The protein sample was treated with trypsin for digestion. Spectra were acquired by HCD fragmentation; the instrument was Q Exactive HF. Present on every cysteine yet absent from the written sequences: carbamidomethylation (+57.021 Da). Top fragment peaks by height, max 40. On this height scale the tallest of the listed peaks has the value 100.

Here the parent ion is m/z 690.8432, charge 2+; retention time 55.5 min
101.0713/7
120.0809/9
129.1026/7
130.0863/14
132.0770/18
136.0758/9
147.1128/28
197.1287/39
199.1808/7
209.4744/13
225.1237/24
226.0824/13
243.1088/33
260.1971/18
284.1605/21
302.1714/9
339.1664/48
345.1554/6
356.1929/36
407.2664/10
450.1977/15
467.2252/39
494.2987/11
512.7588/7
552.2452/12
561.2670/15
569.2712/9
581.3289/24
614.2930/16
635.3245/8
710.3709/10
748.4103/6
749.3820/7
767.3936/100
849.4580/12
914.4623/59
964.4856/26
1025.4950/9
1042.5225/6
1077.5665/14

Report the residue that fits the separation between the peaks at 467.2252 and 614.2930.
The gap amounts to 147.0678; the matching residue is phenylalanine (F) at residue mass 147.0684.

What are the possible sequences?
[Gln->pyro-Glu]-QINQFGESSFIK (99%)

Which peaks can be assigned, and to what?
Q immonium at 101.07, F immonium at 120.08, y1-H2O at 129.10, y1-NH3 at 130.09, y1 at 147.11, a2 at 197.13, b2 at 225.12, int(NQ) at 243.11, y2 at 260.20, b3 at 339.17, int(INQ) at 356.19, y3 at 407.27, b4-NH3 at 450.20, b4 at 467.23, y4 at 494.30, y9-H2O++ at 512.76, y5 at 581.33, b5 at 614.29, y11++ at 635.32, y6 at 710.37, y7-H2O at 749.38, y7 at 767.39, y8 at 914.46, y9-NH3 at 1025.50, y9 at 1042.52

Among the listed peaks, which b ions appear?
b2, b3, b4 and b5.

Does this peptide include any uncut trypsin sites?
No missed cleavages.

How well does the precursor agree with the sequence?
The calculated m/z comes out at 690.8433, for an error of -0.2 ppm.

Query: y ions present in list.
y1, y2, y3, y4, y5, y6, y7, y8, y9 and y11.